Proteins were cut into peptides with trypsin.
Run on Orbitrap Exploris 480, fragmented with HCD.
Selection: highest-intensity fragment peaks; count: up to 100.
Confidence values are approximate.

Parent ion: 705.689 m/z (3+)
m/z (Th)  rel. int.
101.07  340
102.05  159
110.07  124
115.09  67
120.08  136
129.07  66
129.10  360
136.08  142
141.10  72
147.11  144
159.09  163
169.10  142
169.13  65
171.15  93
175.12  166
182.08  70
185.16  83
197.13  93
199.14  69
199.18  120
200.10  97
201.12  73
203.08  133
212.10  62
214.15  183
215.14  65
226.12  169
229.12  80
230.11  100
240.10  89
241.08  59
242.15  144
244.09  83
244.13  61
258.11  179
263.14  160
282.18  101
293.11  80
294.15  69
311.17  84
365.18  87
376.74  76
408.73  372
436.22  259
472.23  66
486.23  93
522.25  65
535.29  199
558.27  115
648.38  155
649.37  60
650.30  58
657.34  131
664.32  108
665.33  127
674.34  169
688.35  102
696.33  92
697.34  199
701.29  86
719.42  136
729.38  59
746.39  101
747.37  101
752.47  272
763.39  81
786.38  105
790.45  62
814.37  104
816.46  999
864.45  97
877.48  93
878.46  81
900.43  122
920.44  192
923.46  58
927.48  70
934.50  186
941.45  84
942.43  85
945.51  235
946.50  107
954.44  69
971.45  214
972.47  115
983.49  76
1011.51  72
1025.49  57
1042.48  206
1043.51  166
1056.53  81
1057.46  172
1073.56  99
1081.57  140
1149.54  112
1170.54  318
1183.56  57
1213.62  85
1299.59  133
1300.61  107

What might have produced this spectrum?
DKAGWVENAAQEPALVAAM(+15.99)K
Probability: 0.99

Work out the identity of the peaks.
m/z 101.07: imm Q
m/z 102.05: imm E
m/z 129.10: y1-18
m/z 147.11: y1
m/z 159.09: imm W
m/z 226.12: b2-18
m/z 242.15: VAA internal
m/z 244.13: b2
m/z 282.18: PAL internal
m/z 294.15: y2
m/z 365.18: y3
m/z 376.74: y8-64^2
m/z 408.73: y8^2
m/z 436.22: y4
m/z 486.23: b9^2
m/z 535.29: y5
m/z 558.27: b5
m/z 648.38: y6
m/z 650.30: b12^2
m/z 657.34: b6
m/z 719.42: y7
m/z 752.47: y8-64
m/z 786.38: b7
m/z 816.46: y8
m/z 900.43: b8
m/z 927.48: y18-18^2
m/z 945.51: y9
m/z 954.44: b9-17
m/z 971.45: b9
m/z 1025.49: b10-17
m/z 1042.48: b10
m/z 1056.53: y10-17
m/z 1073.56: y10
m/z 1170.54: b11
m/z 1299.59: b12